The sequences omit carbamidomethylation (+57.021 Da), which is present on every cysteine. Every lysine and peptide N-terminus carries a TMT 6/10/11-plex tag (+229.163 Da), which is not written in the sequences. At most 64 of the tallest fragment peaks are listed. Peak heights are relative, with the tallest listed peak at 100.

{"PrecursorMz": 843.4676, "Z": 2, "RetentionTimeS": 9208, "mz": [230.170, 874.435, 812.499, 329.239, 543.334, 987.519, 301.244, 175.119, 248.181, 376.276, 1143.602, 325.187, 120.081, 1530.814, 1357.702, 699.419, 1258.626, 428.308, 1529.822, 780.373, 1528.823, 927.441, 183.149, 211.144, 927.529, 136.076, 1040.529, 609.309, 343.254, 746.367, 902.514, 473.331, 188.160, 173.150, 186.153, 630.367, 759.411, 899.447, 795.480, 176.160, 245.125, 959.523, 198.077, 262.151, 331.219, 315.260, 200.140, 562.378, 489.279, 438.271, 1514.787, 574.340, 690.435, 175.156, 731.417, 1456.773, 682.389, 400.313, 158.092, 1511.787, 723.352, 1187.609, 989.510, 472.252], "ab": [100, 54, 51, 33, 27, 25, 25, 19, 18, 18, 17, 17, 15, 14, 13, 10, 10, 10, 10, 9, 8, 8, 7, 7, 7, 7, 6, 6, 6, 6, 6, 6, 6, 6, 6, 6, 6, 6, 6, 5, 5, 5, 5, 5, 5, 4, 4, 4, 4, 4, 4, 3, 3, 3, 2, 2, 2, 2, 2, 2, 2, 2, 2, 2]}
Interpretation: VVDSEDLPLNISR (80%); or VVDSEDIPLNLSR (15%)
These differ only by I and L, which have the same mass.
What each peak is for the leading candidate: {"cleaved tag": 230.170, "b6": 874.435, "y7": 812.499, "b1": 329.239, "b3": 543.334, "b7": 987.519, "a1": 301.244, "y1": 175.119, "y10": 1143.602, "internal PLN": 325.187, "y12": 1357.702, "y6": 699.419, "y11": 1258.626, "b2": 428.308, "internal LP-CO": 183.149, "internal LP": 211.144, "y8": 927.529, "b4": 630.367, "b5": 759.411, "y7-NH3": 795.480, "y2-NH3": 245.125, "a7": 959.523, "y2": 262.151, "y4": 489.279, "internal LPLN": 438.271, "a5": 731.417, "y6-NH3": 682.389, "a2": 400.313, "y1-NH3": 158.092, "y4-NH3": 472.252}

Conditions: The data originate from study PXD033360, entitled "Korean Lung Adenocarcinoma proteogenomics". The sample originates from Homo sapiens. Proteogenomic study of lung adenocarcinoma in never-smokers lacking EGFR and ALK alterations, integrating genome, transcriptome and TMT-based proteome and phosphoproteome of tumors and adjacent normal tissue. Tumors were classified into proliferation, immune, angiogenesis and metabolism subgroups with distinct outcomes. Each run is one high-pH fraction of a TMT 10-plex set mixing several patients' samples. Sample details: material: lung tissue; clinical group: never-smoker lung adenocarcinoma without EGFR or ALK alteration; extract: tryptic peptides, high-pH reversed-phase fraction, global proteome; fraction: 7. Protease used: trypsin. Spectra from Q Exactive, fragmentation method HCD.